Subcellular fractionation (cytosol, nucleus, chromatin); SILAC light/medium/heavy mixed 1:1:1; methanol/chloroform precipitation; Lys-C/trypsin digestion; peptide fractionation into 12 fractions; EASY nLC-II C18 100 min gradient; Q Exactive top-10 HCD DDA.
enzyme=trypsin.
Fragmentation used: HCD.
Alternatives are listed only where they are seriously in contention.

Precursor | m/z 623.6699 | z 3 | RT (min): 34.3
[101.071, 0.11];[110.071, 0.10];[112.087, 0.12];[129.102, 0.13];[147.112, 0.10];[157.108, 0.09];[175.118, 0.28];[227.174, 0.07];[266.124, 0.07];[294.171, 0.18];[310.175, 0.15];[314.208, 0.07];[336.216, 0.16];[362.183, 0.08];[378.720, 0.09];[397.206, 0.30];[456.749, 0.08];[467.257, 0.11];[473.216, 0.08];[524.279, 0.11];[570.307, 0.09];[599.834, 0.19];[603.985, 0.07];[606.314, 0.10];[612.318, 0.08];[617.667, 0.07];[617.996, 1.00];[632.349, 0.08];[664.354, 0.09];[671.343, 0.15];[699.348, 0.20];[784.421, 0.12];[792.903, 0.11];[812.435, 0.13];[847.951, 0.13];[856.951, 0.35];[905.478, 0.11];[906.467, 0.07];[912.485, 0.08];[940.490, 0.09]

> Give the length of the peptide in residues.
The peptide has 14 residues.

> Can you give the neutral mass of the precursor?
Take the m/z, subtract 1.00728, multiply what remains by 3, and you get 1867.988 Da.

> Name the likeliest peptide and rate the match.
1. RKQEELQQLEQQRR, probability 0.99

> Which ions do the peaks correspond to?
101.071 Q immonium | 112.087 R-NH3 immonium | 157.108 y1-H2O | 175.118 y1 | 294.171 y4 2+ | 456.749 b7 2+ | 570.307 y4-NH3 | 599.834 y9 2+ | 617.667 precursor-H2O 3+ | 617.996 precursor-NH3 3+ | 664.354 y10 2+ | 671.343 b5 | 699.348 y5-NH3 | 784.421 b6 | 792.903 y12 2+ | 812.435 y6-NH3 | 847.951 b13 2+ | 856.951 y13 2+ | 912.485 b7 | 940.490 y7-NH3

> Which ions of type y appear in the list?
y1, y4, y9, y10, y12 and y13.

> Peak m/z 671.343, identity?
m/z 671.343 corresponds to b5, i.e. the first 5 residues (RKQEE), charge 1+.

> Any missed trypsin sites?
Missed cleavages: 3; C-terminal to R1, K2 and R13.